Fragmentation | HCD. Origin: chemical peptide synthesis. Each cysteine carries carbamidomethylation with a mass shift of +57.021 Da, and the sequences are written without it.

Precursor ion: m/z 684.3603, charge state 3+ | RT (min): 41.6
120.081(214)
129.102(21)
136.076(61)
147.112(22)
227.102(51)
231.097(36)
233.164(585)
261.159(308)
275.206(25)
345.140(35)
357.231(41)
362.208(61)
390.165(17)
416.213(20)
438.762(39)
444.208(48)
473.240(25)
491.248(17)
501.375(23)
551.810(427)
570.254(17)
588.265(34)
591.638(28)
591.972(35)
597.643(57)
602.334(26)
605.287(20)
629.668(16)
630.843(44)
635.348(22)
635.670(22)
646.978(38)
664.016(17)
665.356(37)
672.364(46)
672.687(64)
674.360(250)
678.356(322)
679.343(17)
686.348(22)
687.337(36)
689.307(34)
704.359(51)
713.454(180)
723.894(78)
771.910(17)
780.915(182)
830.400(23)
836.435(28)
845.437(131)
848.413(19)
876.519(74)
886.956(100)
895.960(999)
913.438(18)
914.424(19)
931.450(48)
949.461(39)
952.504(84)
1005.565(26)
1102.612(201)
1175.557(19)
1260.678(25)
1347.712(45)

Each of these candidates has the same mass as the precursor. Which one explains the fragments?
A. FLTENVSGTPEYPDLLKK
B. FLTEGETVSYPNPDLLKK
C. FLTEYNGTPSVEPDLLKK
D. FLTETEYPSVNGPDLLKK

The answer is FLTENVSGTPEYPDLLKK, option A. b and y ions matched in the spectrum: 28 for A, 12 for B, 12 for C and 12 for D.

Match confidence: very strong, 99%
Matched peaks:
y16^2+	895.960
a2	233.164
y9^2+	551.810
precursor-H2O^3+	678.356
b2	261.159
y12^2+	674.360
imm. F	120.081
y9	1102.612
y14^2+	780.915
y6	713.454
y15^2+	845.437
y16-H2O^2+	886.956
y17^2+	952.504
y13^2+	723.894
y7	876.519
imm. Y	136.076
b3	362.208
y16^3+	597.643
b6	704.359
int. PE	227.102
b9-H2O	931.450
int. TENV	444.208
y12	1347.712
y11^2+	630.843
y6^2+	357.231
y7^2+	438.762
b9	949.461
y12-H2O^2+	665.356
int. TE	231.097
b6-NH3	687.337
int. TEN	345.140
b5-NH3	588.265
y15-H2O^2+	836.435
y10^2+	602.334
y8	1005.565
b4-H2O	473.240
y2	275.206
y11	1260.678
b8-H2O	830.400
y4	501.375
b6-H2O	686.348
y1	147.112
y1-H2O	129.102
b5	605.287
b11	1175.557
b8	848.413
y14-H2O^2+	771.910
int. PEY	390.165
b4	491.248